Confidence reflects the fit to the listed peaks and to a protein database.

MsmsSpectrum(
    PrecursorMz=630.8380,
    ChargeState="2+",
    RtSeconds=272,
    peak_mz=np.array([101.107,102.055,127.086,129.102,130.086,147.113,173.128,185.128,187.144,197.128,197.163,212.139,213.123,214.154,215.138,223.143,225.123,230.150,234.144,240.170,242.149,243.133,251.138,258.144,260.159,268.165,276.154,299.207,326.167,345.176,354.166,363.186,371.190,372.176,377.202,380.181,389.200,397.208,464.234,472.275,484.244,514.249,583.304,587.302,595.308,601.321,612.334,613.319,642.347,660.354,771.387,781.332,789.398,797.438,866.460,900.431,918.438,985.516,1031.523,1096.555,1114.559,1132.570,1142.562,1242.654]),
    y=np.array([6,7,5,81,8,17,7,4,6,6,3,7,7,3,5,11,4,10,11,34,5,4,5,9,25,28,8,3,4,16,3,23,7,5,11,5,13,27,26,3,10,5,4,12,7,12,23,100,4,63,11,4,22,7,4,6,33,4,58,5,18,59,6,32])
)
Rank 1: KTLEEPVSTEK [near certain]
Molecular formula: C54H93N13O21 | Theoretical neutral mass: 1259.6609 Da | Error: +0.4 ppm | Backbone bonds with an ion: 9 of 10
Matched peaks: y1 (147.113) | y2 (276.154) | y3 (377.202) | y4 (464.234) | y6 (660.354) | y7 (789.398) | y8 (918.438) | y9 (1031.523) | y10 (1132.570) | b2 (230.150) | b4 (472.275) | b5 (601.321) | b7 (797.438) | b9 (985.516) | b10 (1114.559) | y1-H2O (129.102) | y1-NH3 (130.086) | y2-H2O (258.144) | y6-H2O (642.347) | y7-H2O (771.387) | y8-H2O (900.431) | b2-H2O (212.139) | b2-NH3 (213.123) | b5-H2O (583.304) | b8-H2O (866.460) | b10-H2O (1096.555) | a1 (101.107) | internal-TL-CO (187.144) | internal-PV (197.128) | internal-TL (215.138) | internal-LE-H2O (225.123) | internal-LE (243.133) | internal-EPV (326.167) | internal-LEE-H2O (354.166) | internal-LEE (372.176) | internal-PVSTE (514.249) | immonium E (102.055)

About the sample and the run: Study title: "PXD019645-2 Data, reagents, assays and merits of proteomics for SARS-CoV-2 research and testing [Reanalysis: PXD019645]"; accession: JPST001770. enzyme=trypsin. Measurements were performed with Orbitrap Fusion Lumos as the instrument.